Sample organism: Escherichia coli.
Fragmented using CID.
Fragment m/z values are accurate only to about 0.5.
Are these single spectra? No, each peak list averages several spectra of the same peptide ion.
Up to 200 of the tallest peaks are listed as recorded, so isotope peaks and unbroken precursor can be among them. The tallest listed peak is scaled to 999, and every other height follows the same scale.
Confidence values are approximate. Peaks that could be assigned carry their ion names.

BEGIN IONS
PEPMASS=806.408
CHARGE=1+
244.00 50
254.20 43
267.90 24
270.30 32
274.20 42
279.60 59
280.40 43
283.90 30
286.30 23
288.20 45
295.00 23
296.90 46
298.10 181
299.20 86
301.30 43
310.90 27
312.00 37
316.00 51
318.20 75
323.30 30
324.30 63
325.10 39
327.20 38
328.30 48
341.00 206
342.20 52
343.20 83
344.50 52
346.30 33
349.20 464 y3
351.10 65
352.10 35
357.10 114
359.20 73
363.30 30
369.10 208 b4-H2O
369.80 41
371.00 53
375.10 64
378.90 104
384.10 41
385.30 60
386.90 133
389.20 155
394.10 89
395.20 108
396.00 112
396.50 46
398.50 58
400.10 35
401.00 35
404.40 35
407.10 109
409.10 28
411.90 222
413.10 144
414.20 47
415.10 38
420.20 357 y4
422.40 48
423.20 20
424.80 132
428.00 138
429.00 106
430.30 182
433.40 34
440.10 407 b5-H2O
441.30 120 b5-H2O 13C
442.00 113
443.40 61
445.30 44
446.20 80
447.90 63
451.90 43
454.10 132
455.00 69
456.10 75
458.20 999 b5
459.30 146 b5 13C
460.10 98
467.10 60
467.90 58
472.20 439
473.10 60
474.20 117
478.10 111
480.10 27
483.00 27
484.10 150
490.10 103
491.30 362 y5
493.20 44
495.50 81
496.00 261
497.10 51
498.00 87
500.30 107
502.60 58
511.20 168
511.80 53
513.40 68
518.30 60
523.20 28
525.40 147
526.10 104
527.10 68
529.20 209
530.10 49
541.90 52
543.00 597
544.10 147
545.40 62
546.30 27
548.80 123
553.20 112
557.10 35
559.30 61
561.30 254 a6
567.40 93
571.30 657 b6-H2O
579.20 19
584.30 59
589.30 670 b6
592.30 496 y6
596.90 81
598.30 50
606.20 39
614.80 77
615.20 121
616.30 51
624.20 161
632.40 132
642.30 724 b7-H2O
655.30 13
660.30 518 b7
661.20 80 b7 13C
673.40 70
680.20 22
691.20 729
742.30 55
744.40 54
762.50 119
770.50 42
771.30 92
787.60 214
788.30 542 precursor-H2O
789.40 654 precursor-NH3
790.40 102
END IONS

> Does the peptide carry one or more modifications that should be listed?
No, none to report.

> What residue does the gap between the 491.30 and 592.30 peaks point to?
A difference of 101.00 is observed; it matches threonine (T), residue mass 101.05.

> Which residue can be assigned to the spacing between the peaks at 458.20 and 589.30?
The peaks are 131.10 apart, matching methionine (M) with residue mass 131.04.

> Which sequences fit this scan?
DVTAAMAK
Confidence in the match: very strong

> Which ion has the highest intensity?
At m/z 458.20: b5, corresponding to the first 5 residues (DVTAA), charge 1+.

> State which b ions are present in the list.
b5, b6 and b7.

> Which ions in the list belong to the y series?
y3, y4, y5 and y6.